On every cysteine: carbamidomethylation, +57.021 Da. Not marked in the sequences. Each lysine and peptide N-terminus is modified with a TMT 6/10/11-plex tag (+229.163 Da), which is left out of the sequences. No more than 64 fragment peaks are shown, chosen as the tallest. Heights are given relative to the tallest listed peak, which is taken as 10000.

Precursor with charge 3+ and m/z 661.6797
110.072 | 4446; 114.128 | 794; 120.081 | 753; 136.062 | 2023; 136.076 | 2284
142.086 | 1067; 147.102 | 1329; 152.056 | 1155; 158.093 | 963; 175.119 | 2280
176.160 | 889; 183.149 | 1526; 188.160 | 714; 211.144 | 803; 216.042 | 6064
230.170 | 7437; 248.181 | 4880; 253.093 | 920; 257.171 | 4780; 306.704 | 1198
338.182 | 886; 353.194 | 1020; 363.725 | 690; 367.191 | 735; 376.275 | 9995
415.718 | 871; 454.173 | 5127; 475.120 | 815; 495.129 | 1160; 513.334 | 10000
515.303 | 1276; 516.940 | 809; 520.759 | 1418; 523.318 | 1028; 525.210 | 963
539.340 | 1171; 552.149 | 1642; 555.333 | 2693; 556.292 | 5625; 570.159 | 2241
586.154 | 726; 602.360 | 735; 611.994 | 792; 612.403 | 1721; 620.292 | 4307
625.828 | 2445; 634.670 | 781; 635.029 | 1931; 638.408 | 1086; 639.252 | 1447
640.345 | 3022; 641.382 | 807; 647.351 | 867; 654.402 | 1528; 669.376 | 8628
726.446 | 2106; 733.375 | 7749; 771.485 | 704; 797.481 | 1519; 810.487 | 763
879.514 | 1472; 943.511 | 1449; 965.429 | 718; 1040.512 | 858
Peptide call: M[Oxidation]QDIPIY[Phospho]ANVHK, probability 99%
Molecular formula: C80[13C]8H142N19[15N]2O26PS; Precursor error: +3.5 ppm; Bonds covered: 8 of 11; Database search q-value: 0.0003; Neutral mass: 1982.017 Da; Order not shown by the fragments: M1-D3, P5-I6
Peak labels: 376.275: y1; 513.334: y2; 257.171: y2^2; 612.403: y3; 306.704: y3^2; 726.446: y4; 363.725: y4^2; 797.481: y5; 1040.512: y6; 520.759: y6^2; 625.828: y8^2; 620.292: b3; 733.375: b4; 943.511: b6; 556.292: b3-CH4SO; 669.376: b4-CH4SO; 879.514: b6-CH4SO; 640.345: parent-CH4SO^3; 454.173: internal PIY[Phospho]; 525.210: internal PIY[Phospho]A; 639.252: internal PIY[Phospho]AN; 110.072: immonium H; 136.076: immonium Y; 216.042: immonium Y(ph); 230.170: intact tag

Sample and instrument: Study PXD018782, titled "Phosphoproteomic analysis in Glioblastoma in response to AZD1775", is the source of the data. The sample originates from Homo sapiens. The sample: strain: patient-derived xenograft line GBM84; material: glioblastoma xenograft tumour tissue; health: glioblastoma; method: TMT6plex labelling. Proteolysis: trypsin. The spectra were recorded with HCD fragmentation.